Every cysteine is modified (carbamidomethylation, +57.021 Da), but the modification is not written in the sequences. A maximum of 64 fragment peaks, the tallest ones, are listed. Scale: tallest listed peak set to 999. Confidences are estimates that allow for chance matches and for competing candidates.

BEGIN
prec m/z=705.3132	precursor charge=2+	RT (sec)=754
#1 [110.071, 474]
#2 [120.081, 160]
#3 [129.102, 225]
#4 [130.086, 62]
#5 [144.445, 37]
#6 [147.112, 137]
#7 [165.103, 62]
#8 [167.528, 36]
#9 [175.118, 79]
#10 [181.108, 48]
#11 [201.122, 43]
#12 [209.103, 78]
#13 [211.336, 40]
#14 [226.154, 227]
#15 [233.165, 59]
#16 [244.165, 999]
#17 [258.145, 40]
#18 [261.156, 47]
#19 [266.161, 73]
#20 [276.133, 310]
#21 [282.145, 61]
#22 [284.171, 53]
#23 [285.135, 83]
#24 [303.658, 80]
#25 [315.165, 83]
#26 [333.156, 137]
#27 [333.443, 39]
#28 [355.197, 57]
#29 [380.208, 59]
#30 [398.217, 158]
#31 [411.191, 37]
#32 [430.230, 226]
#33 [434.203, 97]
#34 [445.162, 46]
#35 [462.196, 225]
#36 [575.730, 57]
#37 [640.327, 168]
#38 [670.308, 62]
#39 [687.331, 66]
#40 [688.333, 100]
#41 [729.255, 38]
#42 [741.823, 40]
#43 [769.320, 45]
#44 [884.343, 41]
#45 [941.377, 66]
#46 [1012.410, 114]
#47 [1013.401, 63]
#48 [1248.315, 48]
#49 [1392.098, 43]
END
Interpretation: IFHAGDCGMHHK (prob. 99%)
Modified residues: only the fixed ones
Elemental formula: C60H88N20O16S2
Precursor mass error: -0.7 ppm
Cleavages seen: 7 of 11
Protein match: Alpha-1,6-mannosyl-glycoprotein 2-beta-N-acetylglucosaminyltransferase (MGAT2, Q10469)
Protein positions: 372-383
Observed mass: 1408.612 Da
Stretches of unproven order: I1-F2, C7-H10
Peaks accounted for:
147.112 y1
284.171 y2
769.320 y6
884.343 y7
941.377 y8
1012.410 y9
261.156 b2
398.217 b3
129.102 y1-H2O
130.086 y1-NH3
266.161 y2-H2O
380.208 b3-H2O
233.165 a2
110.071 immonium H
120.081 immonium F

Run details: Species in the dataset: Caenorhabditis elegans and Homo sapiens. enzyme=trypsin. The mass spectrometer used was Q Exactive HF, with HCD as the fragmentation method.